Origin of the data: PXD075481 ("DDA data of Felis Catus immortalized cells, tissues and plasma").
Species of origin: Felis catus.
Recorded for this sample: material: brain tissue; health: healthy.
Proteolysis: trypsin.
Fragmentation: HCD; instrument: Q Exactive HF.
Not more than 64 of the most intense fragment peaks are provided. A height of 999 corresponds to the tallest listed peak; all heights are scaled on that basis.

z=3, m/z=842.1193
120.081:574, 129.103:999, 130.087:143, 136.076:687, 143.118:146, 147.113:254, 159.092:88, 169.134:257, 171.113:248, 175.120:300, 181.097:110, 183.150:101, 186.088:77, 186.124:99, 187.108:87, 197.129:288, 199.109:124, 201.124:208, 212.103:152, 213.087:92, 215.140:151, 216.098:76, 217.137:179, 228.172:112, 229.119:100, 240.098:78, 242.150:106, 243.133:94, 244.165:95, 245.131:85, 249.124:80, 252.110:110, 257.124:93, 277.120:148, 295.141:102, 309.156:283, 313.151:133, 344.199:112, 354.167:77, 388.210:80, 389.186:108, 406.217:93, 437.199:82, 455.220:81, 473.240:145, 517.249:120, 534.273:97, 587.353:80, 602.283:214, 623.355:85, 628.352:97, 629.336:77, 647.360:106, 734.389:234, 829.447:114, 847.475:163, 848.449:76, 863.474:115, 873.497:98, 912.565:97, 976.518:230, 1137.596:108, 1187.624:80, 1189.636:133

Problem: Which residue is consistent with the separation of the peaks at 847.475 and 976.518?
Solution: The spacing comes out at 129.043. That corresponds to glutamate (E), residue mass 129.043.

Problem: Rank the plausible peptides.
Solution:
1) VKPVFEEPPNPTNVELSLQQMK: 0.99

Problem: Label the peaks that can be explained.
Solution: y1-H2O+ = 129.103; imm F = 120.081; internal-PPN = 309.156; y1+ = 147.113; y6+ = 734.389; y8+ = 976.518; internal-PVFEE = 602.283; y7+ = 847.475; internal-PVFE = 473.240; y1-NH3+ = 130.087; internal-NPT = 313.151; y10+ = 1189.636; y4-NH3+ = 517.249; b7+ = 829.447; internal-PVF = 344.199; b2+ = 228.172; b10+ = 1137.596; y3-NH3+ = 389.186; y5+ = 647.360; internal-NPT-H2O = 295.141; y4+ = 534.273; y3+ = 406.217; y15++ = 848.449

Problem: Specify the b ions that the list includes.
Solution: b2, b7 and b10.

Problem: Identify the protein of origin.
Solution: Tropomodulin 2 (NANS, A0ABI7ZNR4), residues 260 to 281.